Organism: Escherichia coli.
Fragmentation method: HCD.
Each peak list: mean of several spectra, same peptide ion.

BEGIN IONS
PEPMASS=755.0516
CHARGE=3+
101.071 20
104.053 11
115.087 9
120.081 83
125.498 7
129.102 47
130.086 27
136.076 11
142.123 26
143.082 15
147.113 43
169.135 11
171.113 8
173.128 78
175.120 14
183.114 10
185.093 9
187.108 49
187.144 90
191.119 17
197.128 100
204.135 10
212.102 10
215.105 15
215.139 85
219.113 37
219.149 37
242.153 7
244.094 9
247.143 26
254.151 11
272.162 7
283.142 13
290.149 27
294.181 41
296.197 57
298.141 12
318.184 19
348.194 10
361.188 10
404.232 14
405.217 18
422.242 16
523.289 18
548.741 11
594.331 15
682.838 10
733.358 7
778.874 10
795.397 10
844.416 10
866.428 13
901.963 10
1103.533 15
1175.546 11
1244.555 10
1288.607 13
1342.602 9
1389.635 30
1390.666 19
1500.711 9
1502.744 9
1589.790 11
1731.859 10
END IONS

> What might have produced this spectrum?
  ITVFAAASLTNAMQDIATQFK with a sodium ion in place of a proton (+21.982 Da); the site is not settled	99%

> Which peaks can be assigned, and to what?
197.13 -> b2-H2O; 187.14 -> a2; 215.14 -> b2; 120.08 -> immonium F; 296.20 -> b3-H2O; 129.10 -> y1-H2O; 147.11 -> y1; 294.18 -> y2; 219.15 -> internal-VF-CO; 219.11 -> internal-FA; 1389.64 -> y12; 130.09 -> y1-NH3; 290.15 -> internal-FAA; 247.14 -> internal-VF; 101.07 -> immonium Q; 318.18 -> internal-VFA; 523.29 -> y4; 405.22 -> y3-NH3; 191.12 -> internal-FA-CO; 422.24 -> y3; 143.08 -> internal-AA; 594.33 -> y5; 1103.53 -> y9; 404.23 -> y3-H2O; 866.43 -> y16++; 1288.61 -> y11; 254.15 -> internal-ASL-H2O; 104.05 -> immonium M; 1589.79 -> y14; 348.19 -> internal-TVF; 901.96 -> y17++; 795.40 -> y14++; 361.19 -> internal-FAAA; 1731.86 -> y16; 844.42 -> y7; 1502.74 -> y13; 115.09 -> internal-AA-CO; 272.16 -> internal-ASL

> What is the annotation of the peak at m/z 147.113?
mz=147.113; ion=y1; description=the last residue (K), charge 1+

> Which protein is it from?
Molybdate-binding protein ModA (modA, P37329), residues 29 to 49.

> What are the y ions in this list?
y1, y2, y3, y4, y5, y7, y9, y11, y12, y13, y14, y16 and y17.